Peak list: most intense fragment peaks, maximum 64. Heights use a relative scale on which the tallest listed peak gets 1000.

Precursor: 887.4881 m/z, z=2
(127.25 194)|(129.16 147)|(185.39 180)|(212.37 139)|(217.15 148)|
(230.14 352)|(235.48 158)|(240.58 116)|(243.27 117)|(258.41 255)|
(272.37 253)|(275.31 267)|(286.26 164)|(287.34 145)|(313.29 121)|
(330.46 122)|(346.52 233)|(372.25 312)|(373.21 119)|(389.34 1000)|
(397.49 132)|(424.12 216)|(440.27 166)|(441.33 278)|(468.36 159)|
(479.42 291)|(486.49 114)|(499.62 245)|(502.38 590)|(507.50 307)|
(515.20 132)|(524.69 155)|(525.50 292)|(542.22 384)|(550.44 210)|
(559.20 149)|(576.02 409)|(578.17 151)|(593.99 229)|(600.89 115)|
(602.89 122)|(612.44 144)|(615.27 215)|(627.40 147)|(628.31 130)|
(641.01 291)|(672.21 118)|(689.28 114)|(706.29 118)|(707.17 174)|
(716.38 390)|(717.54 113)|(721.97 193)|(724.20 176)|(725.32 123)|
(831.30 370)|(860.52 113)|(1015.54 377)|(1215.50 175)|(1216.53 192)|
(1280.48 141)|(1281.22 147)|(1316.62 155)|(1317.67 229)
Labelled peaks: 275.31 y2 | 389.34 y3 | 502.38 y4 | 615.27 y5 | 716.38 y6 | 831.30 y7 | 1015.54 y9 | 1215.50 y11 | 1316.62 y12 | 230.14 b2 | 559.20 b5 | 129.16 y1-18 | 372.25 y3-17 | 440.27 b4-18 | 441.33 b4-17 | 542.22 b5-17 | 717.54 y6 13C
Match: QTGK(+43.01)TSIAIDTIINQK [strong, 85%]; else something unlisted [very weak, 15%]
Molecular formula: C75H132N22O27 | Calculated monoisotopic mass: 1772.9632 Da | Intensity explained: 40% | Bonds covered: 10 of 15 | Residues whose order the peaks leave open: Q1-T2, G3-K4, S6-I7, A8-I9, Q15-K16

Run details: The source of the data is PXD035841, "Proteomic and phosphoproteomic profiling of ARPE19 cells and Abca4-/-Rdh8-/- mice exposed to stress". Species listed for the study: Homo sapiens and Mus musculus. Sample conditions: genotype: Abca4-/-Rdh8-/- double knockout; material: retina. Digestion enzyme: trypsin. Mass spectrometer Orbitrap Fusion Lumos, fragmentation HCD. Expect fragment mass errors of up to 0.5 m/z.